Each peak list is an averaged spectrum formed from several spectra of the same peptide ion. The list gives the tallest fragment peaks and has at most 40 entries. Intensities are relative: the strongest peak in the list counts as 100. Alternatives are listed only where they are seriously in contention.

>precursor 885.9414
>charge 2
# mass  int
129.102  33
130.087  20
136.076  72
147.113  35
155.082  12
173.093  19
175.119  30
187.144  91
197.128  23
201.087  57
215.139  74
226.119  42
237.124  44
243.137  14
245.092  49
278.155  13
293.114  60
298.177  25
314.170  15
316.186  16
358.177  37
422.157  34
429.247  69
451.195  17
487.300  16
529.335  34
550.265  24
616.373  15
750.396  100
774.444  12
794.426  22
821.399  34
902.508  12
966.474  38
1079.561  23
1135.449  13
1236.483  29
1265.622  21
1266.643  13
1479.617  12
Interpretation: TITYTDSSGAASSPT[Methyl]AVK, 0.90
Modifications: methylation on T15
Elemental formula: C75H123N19O30
Monoisotopic mass: 1769.8683 Da
Source protein: Flagellin (fliC, P04949)
Location: 343-360
Fragment matches:
129.102,y1-18
130.087,y1-17
136.076,imm. Y
147.113,y1
187.144,a2
197.128,b2-18
215.139,b2
298.177,b3-18
316.186,b3
529.335,y5
616.373,y6
774.444,y8
902.508,y10

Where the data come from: Species of origin: Escherichia coli. These are HCD spectra.